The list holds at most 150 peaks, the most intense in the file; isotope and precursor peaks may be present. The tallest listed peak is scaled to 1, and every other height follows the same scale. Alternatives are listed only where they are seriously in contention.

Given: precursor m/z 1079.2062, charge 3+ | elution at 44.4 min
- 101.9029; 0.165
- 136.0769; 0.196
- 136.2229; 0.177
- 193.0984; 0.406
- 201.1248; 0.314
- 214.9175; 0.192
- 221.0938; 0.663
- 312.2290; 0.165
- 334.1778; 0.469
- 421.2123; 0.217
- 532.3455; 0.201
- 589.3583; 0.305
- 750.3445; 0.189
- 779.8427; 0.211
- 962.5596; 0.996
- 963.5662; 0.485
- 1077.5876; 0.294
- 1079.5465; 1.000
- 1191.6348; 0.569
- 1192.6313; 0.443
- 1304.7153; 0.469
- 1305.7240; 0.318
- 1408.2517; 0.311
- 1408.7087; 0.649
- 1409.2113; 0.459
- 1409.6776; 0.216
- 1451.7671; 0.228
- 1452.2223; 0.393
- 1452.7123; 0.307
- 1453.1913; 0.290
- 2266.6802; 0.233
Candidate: GYISPYM(+15.99)ITDTDKMEAVLNDPYILITDK
Reliability: low
Alternative assignments: GYISPYMITDTDKM(+15.99)EAVLNDPYILITDK - low
Source protein: Chaperonin GroEL (groEL, A0A8S0XW11) | Protein positions: 196-223 | Neutral mass: 3234.597 Da
Fragment assignments (top candidate): 962.5596 -> y8; 221.0938 -> b2; 1191.6348 -> y10; 963.5662 -> y8 M+1; 334.1778 -> b3; 1304.7153 -> y11; 1192.6313 -> y10 M+1; 193.0984 -> a2; 1305.7240 -> y11 M+1; 201.1248 -> int IS; 589.3583 -> y5; 1077.5876 -> y9; 421.2123 -> b4; 136.0769 -> imm. Y

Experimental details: Derived from Acididesulfobacillus acetoxydans. Recorded for this sample: strain: DSM 29876; material: cells; medium: anoxic basal medium with glycerol and yeast extract; time: mid-exponential phase; treatment: nitrate as electron acceptor (20 mM nitrate). Proteolytic enzyme: trypsin. Peptides were fragmented with HCD and the spectra were recorded on Orbitrap Exploris 480.